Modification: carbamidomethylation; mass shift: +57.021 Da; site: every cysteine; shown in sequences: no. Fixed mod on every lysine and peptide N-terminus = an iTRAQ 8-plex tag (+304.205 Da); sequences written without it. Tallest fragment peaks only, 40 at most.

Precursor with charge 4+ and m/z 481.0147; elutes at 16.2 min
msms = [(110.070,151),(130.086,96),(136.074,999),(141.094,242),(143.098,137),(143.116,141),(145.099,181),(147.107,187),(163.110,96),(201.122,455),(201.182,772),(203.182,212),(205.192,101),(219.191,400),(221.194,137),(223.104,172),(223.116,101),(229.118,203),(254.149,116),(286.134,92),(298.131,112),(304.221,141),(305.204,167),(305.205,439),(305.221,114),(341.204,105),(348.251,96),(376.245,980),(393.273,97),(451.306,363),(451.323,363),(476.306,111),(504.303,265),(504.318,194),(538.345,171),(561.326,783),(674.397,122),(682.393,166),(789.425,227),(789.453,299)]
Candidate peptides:
1. AQGIDLSSYGSSK - 0.99
Elemental formula: C69[13C]14H137N21[15N]2O28
Theoretical neutral mass: 1920.0414 Da
Explained intensity: 49%
Bond coverage: 8 of 12
From protein: NAD-dependent epimerase/dehydratase domain-containing protein (Ahy_A06g027525, A0A445CNY6)
Protein's organism: Arachis hypogaea
Stretches of unproven order: L6-Y9, G10-S11
Explained peaks: {"Y immonium": 136.074, "internal LS": 201.122, "internal ID": 229.118, "a_1": 348.251, "b_1": 376.245, "y_1": 451.323, "a_2": 476.306, "b_2": 504.303, "y_2": 538.345, "b_3": 561.326, "b_4": 674.397, "y_4": 682.393, "b_5": 789.453}

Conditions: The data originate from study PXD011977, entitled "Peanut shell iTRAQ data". Species of origin: Arachis hypogaea. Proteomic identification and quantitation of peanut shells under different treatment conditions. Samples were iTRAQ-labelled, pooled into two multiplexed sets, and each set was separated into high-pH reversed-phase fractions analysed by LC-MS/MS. Sample conditions: run type: fraction series; material: shell; extract: high-pH reversed-phase peptide fraction; itraq channels: mixed treatment conditions. Proteolysis was carried out with trypsin. Data were collected on TripleTOF 5600.